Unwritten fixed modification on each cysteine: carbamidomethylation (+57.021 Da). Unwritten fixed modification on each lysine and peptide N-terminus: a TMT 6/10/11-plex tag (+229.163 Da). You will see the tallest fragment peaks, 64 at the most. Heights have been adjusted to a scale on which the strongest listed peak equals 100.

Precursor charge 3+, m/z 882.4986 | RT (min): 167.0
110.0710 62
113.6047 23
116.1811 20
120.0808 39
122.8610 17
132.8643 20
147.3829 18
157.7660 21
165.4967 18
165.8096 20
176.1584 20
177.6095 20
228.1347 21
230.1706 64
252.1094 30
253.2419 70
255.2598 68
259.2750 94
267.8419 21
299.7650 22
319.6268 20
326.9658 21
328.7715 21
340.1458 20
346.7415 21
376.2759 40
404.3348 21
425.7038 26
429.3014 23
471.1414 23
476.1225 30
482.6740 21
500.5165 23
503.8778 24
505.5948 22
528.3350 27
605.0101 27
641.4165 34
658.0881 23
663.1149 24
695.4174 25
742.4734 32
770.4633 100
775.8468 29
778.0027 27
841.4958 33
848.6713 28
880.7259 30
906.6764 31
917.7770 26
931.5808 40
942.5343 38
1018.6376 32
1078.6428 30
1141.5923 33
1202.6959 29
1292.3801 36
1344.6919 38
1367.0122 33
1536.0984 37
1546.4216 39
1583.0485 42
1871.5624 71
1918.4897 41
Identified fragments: y1 +K at 376.2759, y6 at 931.5808, y7 +F at 1078.6428, b3 +NLA at 528.3350, b4 +L at 641.4165, b5 +E at 770.4633, b6 +A at 841.4958, b7 +T at 942.5343, b9 +FI at 1202.6959, a2 at 429.3014, immonium H at 110.0710, immonium F at 120.0808, cleaved tag at 230.1706
Interpretation: NLALEATFINHNFSQQVLK
Match confidence: almost certain, 99%
Modifications: only the fixed ones | Theoretical neutral mass: 2644.4743 Da | Error: -0.1 ppm | Share of listed intensity explained: 27% | Protein: Eukaryotic translation initiation factor 3 subunit D (MGAL_10B036759, A0A8B6EC57) | Position in protein: 314-332 | Organism: Mytilus galloprovincialis | Stretches of unproven order: N1-A3, F8-I9, N10-N12, S14-L18

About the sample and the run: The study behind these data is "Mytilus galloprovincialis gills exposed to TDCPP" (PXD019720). Biological source: Mytilus galloprovincialis. Conditions of this sample: run type: fraction series; material: gills; mixed conditions: control, solvent control (acetone) and TDCPP 10 µg/L at 7 and 28 days; extract: high pH reversed-phase peptide fraction; fraction: fraction 7. Cleaved with trypsin. Tandem mass spectra were obtained on LTQ Orbitrap Elite.